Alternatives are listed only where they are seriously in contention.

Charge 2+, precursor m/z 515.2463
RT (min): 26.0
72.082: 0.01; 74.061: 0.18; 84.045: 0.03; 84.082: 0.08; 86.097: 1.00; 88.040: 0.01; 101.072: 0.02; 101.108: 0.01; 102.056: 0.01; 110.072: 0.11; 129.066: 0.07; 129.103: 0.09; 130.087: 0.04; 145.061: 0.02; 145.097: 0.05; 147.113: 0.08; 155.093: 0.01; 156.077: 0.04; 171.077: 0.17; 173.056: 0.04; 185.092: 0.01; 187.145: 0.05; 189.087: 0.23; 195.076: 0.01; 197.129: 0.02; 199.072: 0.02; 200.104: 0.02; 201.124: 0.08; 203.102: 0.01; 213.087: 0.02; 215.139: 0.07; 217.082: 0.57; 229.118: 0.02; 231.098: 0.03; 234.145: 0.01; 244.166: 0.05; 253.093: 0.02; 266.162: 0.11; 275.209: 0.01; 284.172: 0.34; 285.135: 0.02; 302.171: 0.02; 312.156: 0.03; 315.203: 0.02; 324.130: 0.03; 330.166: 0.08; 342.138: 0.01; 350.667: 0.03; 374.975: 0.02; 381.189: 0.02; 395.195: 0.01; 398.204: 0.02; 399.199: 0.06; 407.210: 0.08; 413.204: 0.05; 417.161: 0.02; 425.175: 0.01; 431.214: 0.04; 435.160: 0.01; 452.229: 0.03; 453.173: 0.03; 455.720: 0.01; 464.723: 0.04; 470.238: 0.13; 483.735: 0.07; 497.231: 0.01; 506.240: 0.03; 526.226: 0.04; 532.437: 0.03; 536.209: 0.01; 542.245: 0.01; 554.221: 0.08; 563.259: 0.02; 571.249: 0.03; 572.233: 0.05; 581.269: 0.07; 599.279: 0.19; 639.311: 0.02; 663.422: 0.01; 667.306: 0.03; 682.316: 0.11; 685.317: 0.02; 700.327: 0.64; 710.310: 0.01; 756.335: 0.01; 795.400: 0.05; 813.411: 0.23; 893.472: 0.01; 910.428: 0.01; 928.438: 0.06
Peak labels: y(1) = 147.113 | y(2) = 284.172 | y(3) = 399.199 | y(4) = 470.238 | y(5) = 599.279 | y(6) = 700.327 | y(6)²⁺ = 350.667 | y(7) = 813.411 | y(7)²⁺ = 407.210 | y(8) = 928.438 | y(8)²⁺ = 464.723 | b(2) = 217.082 | b(3) = 330.166 | b(4) = 431.214 | y(1)-H2O = 129.103 | y(1)-NH3 = 130.087 | y(2)-H2O = 266.162 | y(3)-H2O = 381.189 | y(4)-H2O = 452.229 | y(5)-H2O = 581.269 | y(6)-H2O = 682.316 | y(7)-H2O = 795.400 | y(7)-H2O²⁺ = 398.204 | y(8)-H2O = 910.428 | y(8)-H2O²⁺ = 455.720 | b(2)-H2O = 199.072 | b(3)-H2O = 312.156 | b(4)-H2O = 413.204 | b(5)-H2O = 542.245 | a(1) = 74.061 | a(2) = 189.087 | a(3) = 302.171 | prec-H2O²⁺ = 506.240 | int IT-CO = 187.145 | int IT-H2O = 197.129 | int DI-CO = 201.124 | int TE-CO = 203.102 | int TE-H2O = 213.087 | int IT = 215.139 | int DI = 229.118 | int TE = 231.098 | int DH = 253.093 | int ADH = 324.130 | int TEAD = 417.161 | int EADH = 453.173 | imm(E-H2O) = 84.045 | imm(K-NH3) = 84.082 | imm(L/I) = 86.097 | imm(D) = 88.040 | imm(K) = 101.108 | imm(E) = 102.056 | imm(H) = 110.072
Peptide call: TDITEADHK
How sure: almost certain
Modified residues: none
Theoretical neutral mass: 1028.4775 Da
Cleavages seen: 8 of 8
Neutral mass: 1028.478 Da

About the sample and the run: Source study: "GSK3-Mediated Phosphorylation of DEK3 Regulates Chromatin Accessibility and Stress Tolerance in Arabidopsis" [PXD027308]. Sample species: Arabidopsis thaliana. Experimental condition: material: seedling nuclei; time: 10 days old; genotype: DEK3 T313D-GFP (phospho-mimic); treatment: GFP immunoprecipitation; extract: anti-GFP pull-down of cross-linked nuclear extract. Digestion enzyme: trypsin. MS instrument: Q Exactive | fragmentation: HCD.